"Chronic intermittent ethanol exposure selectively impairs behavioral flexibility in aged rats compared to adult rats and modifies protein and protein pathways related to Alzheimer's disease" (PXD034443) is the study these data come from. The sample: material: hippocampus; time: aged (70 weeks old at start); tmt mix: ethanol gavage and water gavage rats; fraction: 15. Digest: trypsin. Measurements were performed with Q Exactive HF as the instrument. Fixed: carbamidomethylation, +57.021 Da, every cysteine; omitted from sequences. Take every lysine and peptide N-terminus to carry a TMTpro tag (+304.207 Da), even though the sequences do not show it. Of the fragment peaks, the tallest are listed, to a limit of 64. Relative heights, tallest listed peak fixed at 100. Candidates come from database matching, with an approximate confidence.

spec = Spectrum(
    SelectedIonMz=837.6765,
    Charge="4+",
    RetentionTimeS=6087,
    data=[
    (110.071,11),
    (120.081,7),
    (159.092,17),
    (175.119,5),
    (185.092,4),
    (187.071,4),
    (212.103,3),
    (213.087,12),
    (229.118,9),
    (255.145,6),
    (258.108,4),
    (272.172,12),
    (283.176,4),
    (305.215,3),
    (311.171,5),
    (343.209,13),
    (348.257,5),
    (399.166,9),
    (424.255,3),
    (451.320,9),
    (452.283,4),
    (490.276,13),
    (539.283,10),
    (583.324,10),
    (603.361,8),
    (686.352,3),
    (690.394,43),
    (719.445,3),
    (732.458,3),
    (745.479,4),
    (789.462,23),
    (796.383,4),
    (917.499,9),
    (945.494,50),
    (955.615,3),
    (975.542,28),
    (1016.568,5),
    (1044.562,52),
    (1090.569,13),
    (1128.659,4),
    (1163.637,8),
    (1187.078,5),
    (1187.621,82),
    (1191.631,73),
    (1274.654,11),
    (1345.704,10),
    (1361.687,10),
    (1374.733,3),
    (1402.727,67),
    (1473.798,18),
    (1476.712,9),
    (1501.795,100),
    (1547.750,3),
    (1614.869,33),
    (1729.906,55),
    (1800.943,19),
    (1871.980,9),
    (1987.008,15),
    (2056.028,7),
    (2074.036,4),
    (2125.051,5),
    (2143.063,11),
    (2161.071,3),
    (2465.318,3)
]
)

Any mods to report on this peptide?
No, none.

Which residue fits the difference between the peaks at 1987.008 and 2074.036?
The spacing of 87.028 matches serine (S), whose residue mass is 87.032.

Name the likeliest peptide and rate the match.
FMPGAHVFPGGVLDAADSSPDWVSLFAPR (confidence 99%)

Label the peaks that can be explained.
110.071 is immonium H, 120.081 is immonium F, 159.092 is immonium W, 175.119 is y(1), 185.092 is SP internal, 187.071 is DA internal, 212.103 is PGG internal, 213.087 is PD internal, 229.118 is LD internal, 255.145 is y(2)-NH3, 258.108 is DAA internal, 272.172 is y(2), 305.215 is tag ion, 311.171 is PGGV internal, 343.209 is y(3), 399.166 is PDW internal, 424.255 is PGGVL internal, 452.283 is b(1), 490.276 is y(4), 539.283 is PGGVLD internal, 583.324 is b(2), 603.361 is y(5), 690.394 is y(6), 789.462 is y(7), 917.499 is a(6), 945.494 is b(6), 975.542 is y(8), 1016.568 is a(7), 1044.562 is b(7), 1090.569 is y(9), 1163.637 is a(8), 1187.078 is b(21)^2, 1187.621 is y(10), 1191.631 is b(8), 1274.654 is y(11), 1345.704 is b(10), 1361.687 is y(12), 1374.733 is a(11), 1402.727 is b(11), 1473.798 is a(12), 1476.712 is y(13), 1501.795 is b(12), 1547.750 is y(14), 1614.869 is b(13), 1729.906 is b(14), 1800.943 is b(15), 1871.980 is b(16), 1987.008 is b(17), 2056.028 is b(18)-H2O, 2074.036 is b(18), 2143.063 is b(19)-H2O, 2161.071 is b(19)